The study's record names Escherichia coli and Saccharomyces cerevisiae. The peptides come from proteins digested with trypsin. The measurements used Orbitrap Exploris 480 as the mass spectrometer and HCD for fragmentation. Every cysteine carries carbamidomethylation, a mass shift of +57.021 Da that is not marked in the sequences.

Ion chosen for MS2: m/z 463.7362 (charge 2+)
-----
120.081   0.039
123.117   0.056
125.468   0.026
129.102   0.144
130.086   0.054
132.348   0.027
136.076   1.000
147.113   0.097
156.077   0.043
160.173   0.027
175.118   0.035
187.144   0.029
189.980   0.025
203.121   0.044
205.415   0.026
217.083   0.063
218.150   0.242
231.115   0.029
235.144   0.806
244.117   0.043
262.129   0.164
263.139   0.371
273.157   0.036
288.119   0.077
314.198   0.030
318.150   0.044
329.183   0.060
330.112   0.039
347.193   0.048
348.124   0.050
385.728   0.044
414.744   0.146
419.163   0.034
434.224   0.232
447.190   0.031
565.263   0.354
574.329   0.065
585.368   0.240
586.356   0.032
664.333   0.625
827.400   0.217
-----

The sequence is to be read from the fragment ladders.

Given a precursor m/z of 463.7362 and a charge of 2+, the neutral mass equals 925.458 Da.

y-ion ladder, read starting at the C-terminus, from H2O plus a proton (19.018):
y1 147.113: +128.095 = K
y2 218.150: +71.037 = A
y3 347.193: +129.043 = E
y4 434.224: +87.031 = S
y5 565.263: +131.039 = M
y6 664.333: +99.070 = V
y7 827.400: +163.067 = Y
The last y ion falls 99.07 short of MH+, which corresponds to V

The match is the peptide VYVMSEAK. Its calculated mass is 925.458 Da.

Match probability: 99%
Assignments:
129.10  y1-H2O
130.09  y1-NH3
136.08  immonium Y
147.11  y1
203.12  int(VM-CO)
217.08  int(SE)
218.15  y2
231.12  int(VM)
235.14  a2
263.14  b2
288.12  int(SEA)
318.15  int(VMS)
329.18  y3-H2O
330.11  int(MSE-H2O)
347.19  y3
348.12  int(MSE)
434.22  y4
447.19  int(VMSE)
565.26  y5
664.33  y6
827.40  y7